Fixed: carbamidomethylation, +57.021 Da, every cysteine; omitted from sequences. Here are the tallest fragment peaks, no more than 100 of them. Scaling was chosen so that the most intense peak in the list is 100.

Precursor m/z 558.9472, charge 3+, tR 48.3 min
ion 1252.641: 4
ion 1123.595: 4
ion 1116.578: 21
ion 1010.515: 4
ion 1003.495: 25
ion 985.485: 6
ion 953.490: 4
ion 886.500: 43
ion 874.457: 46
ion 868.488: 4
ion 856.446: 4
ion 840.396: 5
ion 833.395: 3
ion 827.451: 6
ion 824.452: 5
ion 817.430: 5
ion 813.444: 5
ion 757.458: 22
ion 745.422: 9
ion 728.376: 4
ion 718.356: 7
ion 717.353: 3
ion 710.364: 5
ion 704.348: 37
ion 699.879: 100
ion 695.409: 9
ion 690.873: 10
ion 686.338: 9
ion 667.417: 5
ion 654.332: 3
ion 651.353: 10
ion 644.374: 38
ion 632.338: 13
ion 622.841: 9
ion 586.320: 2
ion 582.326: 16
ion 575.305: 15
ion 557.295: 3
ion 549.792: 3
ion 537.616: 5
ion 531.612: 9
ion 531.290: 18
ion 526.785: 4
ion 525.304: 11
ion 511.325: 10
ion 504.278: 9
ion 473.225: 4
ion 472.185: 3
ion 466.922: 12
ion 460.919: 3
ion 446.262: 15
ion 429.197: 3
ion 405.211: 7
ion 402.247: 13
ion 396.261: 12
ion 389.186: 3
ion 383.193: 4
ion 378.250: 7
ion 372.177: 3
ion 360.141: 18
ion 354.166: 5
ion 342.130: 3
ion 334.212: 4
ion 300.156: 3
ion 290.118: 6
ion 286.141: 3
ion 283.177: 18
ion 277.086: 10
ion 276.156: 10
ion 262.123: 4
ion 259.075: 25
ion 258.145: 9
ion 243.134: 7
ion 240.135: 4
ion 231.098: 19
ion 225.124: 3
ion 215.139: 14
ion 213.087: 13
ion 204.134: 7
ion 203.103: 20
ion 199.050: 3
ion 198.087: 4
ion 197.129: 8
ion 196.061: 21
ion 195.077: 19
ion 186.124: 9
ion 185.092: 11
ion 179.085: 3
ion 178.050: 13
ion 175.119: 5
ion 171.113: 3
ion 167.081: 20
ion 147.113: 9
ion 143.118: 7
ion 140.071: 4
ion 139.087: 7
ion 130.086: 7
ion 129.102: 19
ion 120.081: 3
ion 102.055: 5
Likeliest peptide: EM(+15.99)PGKLEGIEEGIEK
Reliability: near certain, 99%
Mods: oxidation on M2
Chemical formula: C71H119N17O27S
Mass error: +0.9 ppm
Cleavages seen: 12 of 14
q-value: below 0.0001
Source protein: Uncharacterized protein (KIW84_024188, A0A9D5B7F3)
Location: 83-97
Taxon: Pisum sativum
Order not fixed by the main ion series: E1-M2, G12-I13
Peaks accounted for:
| m/z | ion |
|---|---|
| 102.055 | a1+ |
| 129.102 | y1-H2O+ |
| 130.086 | y1-NH3+ |
| 147.113 | y1+ |
| 213.087 | b2-CH4SO+ |
| 258.145 | y2-H2O+ |
| 259.075 | b2-H2O+ |
| 276.156 | y2+ |
| 277.086 | b2+ |
| 283.177 | int(PGK) |
| 300.156 | int(LEG) |
| 354.166 | int(IEE-H2O) |
| 372.177 | int(IEE) |
| 396.261 | int(PGKL) |
| 429.197 | int(EGIE) |
| 446.262 | y4+ |
| 466.922 | y13+++ |
| 525.304 | int(PGKLE) |
| 537.616 | parent-CH4SO+++ |
| 549.792 | y10-H2O++ |
| 557.295 | y5-H2O+ |
| 575.305 | y5+ |
| 582.326 | int(PGKLEG) |
| 622.841 | y11++ |
| 651.353 | y12++ |
| 654.332 | b6-H2O+ |
| 686.338 | y6-H2O+ |
| 690.873 | y13-H2O++ |
| 699.879 | y13++ |
| 704.348 | y6+ |
| 817.430 | y7+ |
| 840.396 | b8-H2O+ |
| 856.446 | y8-H2O+ |
| 874.457 | y8+ |
| 985.485 | y9-H2O+ |
| 1003.495 | y9+ |
| 1116.578 | y10+ |
Likely interfering peptide: TEEILEGVAR (2+), giving y1+ 175.119, b2+ 231.098, b3+ 360.141, y4+ 402.247, b4+ 473.225, y5+ 531.290, y6+ 644.374, y7+ 757.458, y8+ 886.500

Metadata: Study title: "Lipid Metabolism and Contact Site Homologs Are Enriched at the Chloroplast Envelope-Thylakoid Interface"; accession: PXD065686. The sample was sourced from Lathyrus oleraceus. Sample details: material: chloroplast membrane fraction; extract: sucrose gradient membrane fraction, in-gel tryptic digest. Peptides were produced with trypsin as the protease. Acquired on Orbitrap Eclipse.